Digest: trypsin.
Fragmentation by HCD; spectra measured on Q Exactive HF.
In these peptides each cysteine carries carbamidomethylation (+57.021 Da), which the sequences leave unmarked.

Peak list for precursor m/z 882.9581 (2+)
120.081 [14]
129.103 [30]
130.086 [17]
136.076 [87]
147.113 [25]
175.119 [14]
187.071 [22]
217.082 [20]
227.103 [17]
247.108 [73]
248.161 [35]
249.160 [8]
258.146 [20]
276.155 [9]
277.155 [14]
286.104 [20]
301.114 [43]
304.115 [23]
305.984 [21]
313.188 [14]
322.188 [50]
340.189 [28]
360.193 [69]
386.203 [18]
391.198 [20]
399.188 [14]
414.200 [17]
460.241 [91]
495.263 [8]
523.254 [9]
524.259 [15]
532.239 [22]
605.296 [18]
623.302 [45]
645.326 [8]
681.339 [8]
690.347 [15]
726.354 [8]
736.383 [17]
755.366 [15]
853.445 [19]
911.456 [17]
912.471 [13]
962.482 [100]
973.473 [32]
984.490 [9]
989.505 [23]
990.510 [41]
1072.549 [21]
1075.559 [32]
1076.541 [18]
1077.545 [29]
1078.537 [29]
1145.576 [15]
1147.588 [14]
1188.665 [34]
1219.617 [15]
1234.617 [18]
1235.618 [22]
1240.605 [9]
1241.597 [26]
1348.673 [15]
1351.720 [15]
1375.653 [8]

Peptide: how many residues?
15 amino acid residues.

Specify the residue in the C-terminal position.
Lysine, i.e. K.

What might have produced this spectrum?
  GENLYLLPEIYPDTK (prob. 99%)

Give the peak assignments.
- 129.103: y1-H2O
- 130.086: y1-NH3
- 136.076: immonium Y
- 147.113: y1
- 187.071: b2
- 248.161: y2
- 301.114: b3
- 340.189: internal LPE
- 386.203: a4
- 391.198: internal NLY
- 414.200: b4
- 460.241: y4
- 605.296: y5-H2O
- 623.302: y5
- 690.347: b6
- 736.383: y6
- 962.482: y8
- 1075.559: y9
- 1188.665: y10
- 1351.720: y11
Apparently also in the isolation window: TDSLLSHVMVYELEK (2+, m/z 882.45): b2 217.082, y2 276.155, b3 304.115, b8 853.445, y7 911.456, y9 1147.588, y10 1234.617, b12 1375.653